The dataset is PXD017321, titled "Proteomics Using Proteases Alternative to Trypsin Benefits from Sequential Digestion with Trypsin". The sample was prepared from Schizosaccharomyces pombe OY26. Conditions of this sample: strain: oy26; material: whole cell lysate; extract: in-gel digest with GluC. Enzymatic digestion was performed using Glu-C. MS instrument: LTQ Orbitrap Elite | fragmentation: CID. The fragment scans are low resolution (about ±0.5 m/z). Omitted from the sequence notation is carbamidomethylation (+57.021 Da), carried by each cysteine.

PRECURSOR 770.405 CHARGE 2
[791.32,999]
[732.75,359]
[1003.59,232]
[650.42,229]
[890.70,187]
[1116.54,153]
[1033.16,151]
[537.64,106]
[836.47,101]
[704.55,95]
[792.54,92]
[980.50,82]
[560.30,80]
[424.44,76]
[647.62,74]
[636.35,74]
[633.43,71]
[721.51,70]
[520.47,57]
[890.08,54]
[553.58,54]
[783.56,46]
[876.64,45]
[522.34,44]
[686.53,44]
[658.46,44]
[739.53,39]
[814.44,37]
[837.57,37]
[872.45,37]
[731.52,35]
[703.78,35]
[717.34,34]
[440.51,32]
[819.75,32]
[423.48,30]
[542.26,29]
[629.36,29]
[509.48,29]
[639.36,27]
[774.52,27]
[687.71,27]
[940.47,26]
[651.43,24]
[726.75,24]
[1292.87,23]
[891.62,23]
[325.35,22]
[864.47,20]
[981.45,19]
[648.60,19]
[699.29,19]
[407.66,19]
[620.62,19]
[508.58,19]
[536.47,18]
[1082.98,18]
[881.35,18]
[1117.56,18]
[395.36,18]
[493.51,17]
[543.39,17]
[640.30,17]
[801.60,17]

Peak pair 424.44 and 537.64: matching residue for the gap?
Gap: 113.20 | Match: leucine or isoleucine (L/I) | Residue mass: 113.08

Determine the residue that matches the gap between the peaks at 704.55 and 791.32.
The residue mass of serine (S) is 87.03, which matches the gap of 86.77.

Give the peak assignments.
560.30	y5+
704.55	y7+
791.32	y8+
890.70	y9+
1003.59	y10+
1116.54	y11+
325.35	b3+
424.44	b4+
537.64	b5+
650.42	b6+
836.47	b8+
980.50	b10+
1292.87	b13+
542.26	y5-H2O+
629.36	y6-H2O+
872.45	y9-H2O+
520.47	b5-NH3+
633.43	b6-NH3+
731.52	b7-H2O+
876.64	b9-NH3+
509.48	a5+
721.51	a7+
651.43	b6+ 13C
837.57	b8+ 13C
891.62	y9+ 13C
981.45	b10+ 13C
1117.56	y11+ 13C

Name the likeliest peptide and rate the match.
1. NLPVILVSGSPNTND (99%)